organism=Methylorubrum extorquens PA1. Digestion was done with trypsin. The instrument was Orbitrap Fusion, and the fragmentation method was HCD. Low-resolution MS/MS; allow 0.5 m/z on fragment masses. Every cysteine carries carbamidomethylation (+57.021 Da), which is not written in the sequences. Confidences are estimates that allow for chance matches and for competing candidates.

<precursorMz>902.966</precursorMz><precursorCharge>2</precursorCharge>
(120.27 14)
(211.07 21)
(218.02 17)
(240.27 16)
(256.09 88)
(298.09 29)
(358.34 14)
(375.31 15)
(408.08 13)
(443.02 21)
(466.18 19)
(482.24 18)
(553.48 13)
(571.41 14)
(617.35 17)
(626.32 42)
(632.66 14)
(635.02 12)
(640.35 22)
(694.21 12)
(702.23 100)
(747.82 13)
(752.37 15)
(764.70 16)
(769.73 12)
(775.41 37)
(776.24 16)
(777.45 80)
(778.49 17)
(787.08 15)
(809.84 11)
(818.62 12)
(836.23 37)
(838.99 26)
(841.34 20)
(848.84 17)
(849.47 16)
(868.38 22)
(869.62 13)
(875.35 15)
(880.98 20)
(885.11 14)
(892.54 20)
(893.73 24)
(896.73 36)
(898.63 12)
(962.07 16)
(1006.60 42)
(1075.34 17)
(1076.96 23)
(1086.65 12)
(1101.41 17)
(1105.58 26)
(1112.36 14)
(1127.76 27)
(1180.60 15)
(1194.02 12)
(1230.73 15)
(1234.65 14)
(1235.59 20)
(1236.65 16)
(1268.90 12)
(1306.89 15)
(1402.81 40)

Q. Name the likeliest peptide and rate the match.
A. AAIFPAEVNDPTLAYGR
Confidence: 99%
Runners-up: none found

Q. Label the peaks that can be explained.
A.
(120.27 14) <imm F>
(211.07 21) <unknown>
(218.02 17) <unknown>
(240.27 16) <unknown>
(256.09 88) <b3>
(298.09 29) <unknown>
(358.34 14) <unknown>
(375.31 15) <a4>
(408.08 13) <unknown>
(443.02 21) <unknown>
(466.18 19) <y4>
(482.24 18) <b5-H2O>
(553.48 13) <b6-H2O or y10++>
(571.41 14) <b6>
(617.35 17) <unknown>
(626.32 42) <unknown>
(632.66 14) <unknown>
(635.02 12) <unknown>
(640.35 22) <unknown>
(694.21 12) <unknown>
(702.23 100) <y13++>
(747.82 13) <unknown>
(752.37 15) <unknown>
(764.70 16) <unknown>
(769.73 12) <unknown>
(775.41 37) <y14++>
(776.24 16) <unknown>
(777.45 80) <y7>
(778.49 17) <y7 M+1>
(787.08 15) <unknown>
(809.84 11) <unknown>
(818.62 12) <unknown>
(836.23 37) <unknown>
(838.99 26) <unknown>
(841.34 20) <unknown>
(848.84 17) <unknown>
(849.47 16) <unknown>
(868.38 22) <unknown>
(869.62 13) <unknown>
(875.35 15) <y8-NH3>
(880.98 20) <unknown>
(885.11 14) <unknown>
(892.54 20) <y8>
(893.73 24) <unknown>
(896.73 36) <unknown>
(898.63 12) <unknown>
(962.07 16) <unknown>
(1006.60 42) <y9>
(1075.34 17) <unknown>
(1076.96 23) <unknown>
(1086.65 12) <unknown>
(1101.41 17) <unknown>
(1105.58 26) <y10>
(1112.36 14) <unknown>
(1127.76 27) <unknown>
(1180.60 15) <unknown>
(1194.02 12) <unknown>
(1230.73 15) <unknown>
(1234.65 14) <y11>
(1235.59 20) <unknown>
(1236.65 16) <unknown>
(1268.90 12) <unknown>
(1306.89 15) <unknown>
(1402.81 40) <y13>

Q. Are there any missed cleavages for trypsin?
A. Count: 0.

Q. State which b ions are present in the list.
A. b3 and b6.

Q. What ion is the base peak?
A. Assignment for m/z 702.23: y13++, i.e. the last 13 residues (PAEVNDPTLAYGR), charge 2+.

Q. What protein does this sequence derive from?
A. DUF2380 domain-containing protein (Q8GEK7), residues 33 to 49; the same sequence is also encoded elsewhere (other genes: 3).